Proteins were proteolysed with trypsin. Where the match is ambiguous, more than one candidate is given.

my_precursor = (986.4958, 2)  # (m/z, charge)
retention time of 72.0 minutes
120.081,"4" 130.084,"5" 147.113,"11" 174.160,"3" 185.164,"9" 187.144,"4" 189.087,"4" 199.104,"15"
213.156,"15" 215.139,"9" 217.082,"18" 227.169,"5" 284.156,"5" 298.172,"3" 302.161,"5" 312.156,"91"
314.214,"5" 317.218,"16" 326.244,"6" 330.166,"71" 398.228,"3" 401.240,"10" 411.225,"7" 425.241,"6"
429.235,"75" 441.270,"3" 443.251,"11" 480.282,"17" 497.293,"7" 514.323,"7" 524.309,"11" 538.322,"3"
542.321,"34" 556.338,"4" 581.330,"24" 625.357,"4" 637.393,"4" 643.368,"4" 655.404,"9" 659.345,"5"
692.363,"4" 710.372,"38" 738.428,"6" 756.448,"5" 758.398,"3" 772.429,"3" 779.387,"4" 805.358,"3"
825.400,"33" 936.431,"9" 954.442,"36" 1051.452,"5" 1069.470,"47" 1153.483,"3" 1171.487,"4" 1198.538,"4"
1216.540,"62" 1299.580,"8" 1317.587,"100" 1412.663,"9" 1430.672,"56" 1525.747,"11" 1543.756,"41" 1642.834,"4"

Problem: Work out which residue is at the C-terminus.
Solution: That is lysine (K).

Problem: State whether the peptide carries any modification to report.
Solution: Yes, it bears deamidation on N11.

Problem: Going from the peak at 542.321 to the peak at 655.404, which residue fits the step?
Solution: The spacing of 113.083 matches leucine or isoleucine (L/I), whose residue mass is 113.084.

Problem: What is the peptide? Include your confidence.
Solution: DTLVLLTFDEN[Deamidated]ETYGIK
Probability correct: 0.99
Lower-ranked matches: none

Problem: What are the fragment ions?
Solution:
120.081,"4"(imm(F)) 130.084,"5"(y1-NH3) 147.113,"11"(y1) 174.160,"3"(?) 185.164,"9"(?) 187.144,"4"(int(TL-CO)) 189.087,"4"(a2) 199.104,"15"(?)
213.156,"15"(?) 215.139,"9"(int(TL)) 217.082,"18"(b2) 227.169,"5"(?) 284.156,"5"(?) 298.172,"3"(?) 302.161,"5"(?) 312.156,"91"(b3-H2O)
314.214,"5"(?) 317.218,"16"(y3) 326.244,"6"(int(LVL)) 330.166,"71"(b3) 398.228,"3"(?) 401.240,"10"(a4) 411.225,"7"(b4-H2O) 425.241,"6"(?)
429.235,"75"(b4) 441.270,"3"(?) 443.251,"11"(?) 480.282,"17"(y4) 497.293,"7"(?) 514.323,"7"(a5) 524.309,"11"(b5-H2O) 538.322,"3"(?)
542.321,"34"(b5) 556.338,"4"(?) 581.330,"24"(y5) 625.357,"4"(?) 637.393,"4"(b6-H2O) 643.368,"4"(?) 655.404,"9"(b6) 659.345,"5"(?)
692.363,"4"(y6-H2O) 710.372,"38"(y6) 738.428,"6"(?) 756.448,"5"(b7) 758.398,"3"(?) 772.429,"3"(?) 779.387,"4"(?) 805.358,"3"(?)
825.400,"33"(y7) 936.431,"9"(y8-H2O) 954.442,"36"(y8) 1051.452,"5"(y9-H2O) 1069.470,"47"(y9) 1153.483,"3"(?) 1171.487,"4"(?) 1198.538,"4"(y10-H2O)
1216.540,"62"(y10) 1299.580,"8"(y11-H2O) 1317.587,"100"(y11) 1412.663,"9"(y12-H2O) 1430.672,"56"(y12) 1525.747,"11"(y13-H2O) 1543.756,"41"(y13) 1642.834,"4"(y14)